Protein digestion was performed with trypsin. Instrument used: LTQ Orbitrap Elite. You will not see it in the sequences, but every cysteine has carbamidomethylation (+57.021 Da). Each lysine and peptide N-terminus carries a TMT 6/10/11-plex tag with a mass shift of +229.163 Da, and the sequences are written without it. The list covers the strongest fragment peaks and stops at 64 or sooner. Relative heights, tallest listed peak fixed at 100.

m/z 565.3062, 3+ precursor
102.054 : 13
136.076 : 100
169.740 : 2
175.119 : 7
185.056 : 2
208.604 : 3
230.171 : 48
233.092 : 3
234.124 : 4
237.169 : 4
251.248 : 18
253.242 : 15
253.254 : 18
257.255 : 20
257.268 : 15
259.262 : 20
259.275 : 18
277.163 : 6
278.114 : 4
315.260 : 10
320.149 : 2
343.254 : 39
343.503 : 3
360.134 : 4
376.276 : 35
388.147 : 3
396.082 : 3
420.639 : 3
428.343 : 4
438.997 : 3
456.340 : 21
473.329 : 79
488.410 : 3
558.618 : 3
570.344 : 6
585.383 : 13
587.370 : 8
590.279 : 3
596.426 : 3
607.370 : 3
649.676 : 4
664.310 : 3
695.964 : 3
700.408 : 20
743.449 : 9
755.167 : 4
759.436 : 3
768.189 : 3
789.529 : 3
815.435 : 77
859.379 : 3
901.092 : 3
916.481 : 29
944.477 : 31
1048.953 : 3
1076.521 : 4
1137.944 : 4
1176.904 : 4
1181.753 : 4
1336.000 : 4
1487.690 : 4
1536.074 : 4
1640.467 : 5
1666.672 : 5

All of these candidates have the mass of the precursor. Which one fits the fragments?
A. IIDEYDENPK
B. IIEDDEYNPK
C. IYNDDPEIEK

Answer: B
A count of matched b and y ions gives 7 for A, 10 for B and 3 for C.

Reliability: 99%
Ion assignments: y1 (376.276); y2 (473.329); y2++ (237.169); y3 (587.370); b1 (343.254); b2 (456.340); b3 (585.383); b4 (700.408); b5 (815.435); b6 (944.477); y3-NH3 (570.344); a1 (315.260); a2 (428.343); a6 (916.481); internal YN (278.114); imm E (102.054); imm Y (136.076); tag ion (230.171)